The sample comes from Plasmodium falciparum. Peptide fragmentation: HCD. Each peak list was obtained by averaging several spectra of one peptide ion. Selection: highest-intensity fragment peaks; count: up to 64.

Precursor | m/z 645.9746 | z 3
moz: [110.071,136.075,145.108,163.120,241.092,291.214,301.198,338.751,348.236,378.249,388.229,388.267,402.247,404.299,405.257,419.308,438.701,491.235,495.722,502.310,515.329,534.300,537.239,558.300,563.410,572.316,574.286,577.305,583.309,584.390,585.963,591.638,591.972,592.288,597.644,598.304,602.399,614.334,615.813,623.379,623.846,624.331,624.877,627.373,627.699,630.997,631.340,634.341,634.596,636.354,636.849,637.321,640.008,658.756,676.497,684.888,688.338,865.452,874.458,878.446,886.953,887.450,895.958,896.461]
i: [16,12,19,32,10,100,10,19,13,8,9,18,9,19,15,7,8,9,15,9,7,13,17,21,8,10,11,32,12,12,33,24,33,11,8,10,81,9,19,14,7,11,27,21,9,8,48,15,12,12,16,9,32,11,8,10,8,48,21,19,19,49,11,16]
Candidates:
1) (+144.10)-NYSTHENT(+79.97)YPTLK(+144.10) [35%]
2) (+144.10)-NYS(+79.97)THENTYPTLK(+144.10) [35%]
3) (+144.10)-NYSTHENTY(+79.97)PTLK(+144.10) [15%]
4) (+144.10)-NYST(+79.97)HENTYPTLK(+144.10) [10%]
Assigned peaks (top candidate): 291.214 [y1], 404.299 [y2], 602.399 [y4], 438.701 [b6 2+], 495.722 [b7 2+], 584.390 [y4-H2O], 491.235 [b3-H2O], 592.288 [b4-H2O], 537.239 [b8-H3PO4 2+], 658.756 [b9-H2O 2+], 110.071 [H immonium], 136.075 [Y immonium], 145.108 [tag ion]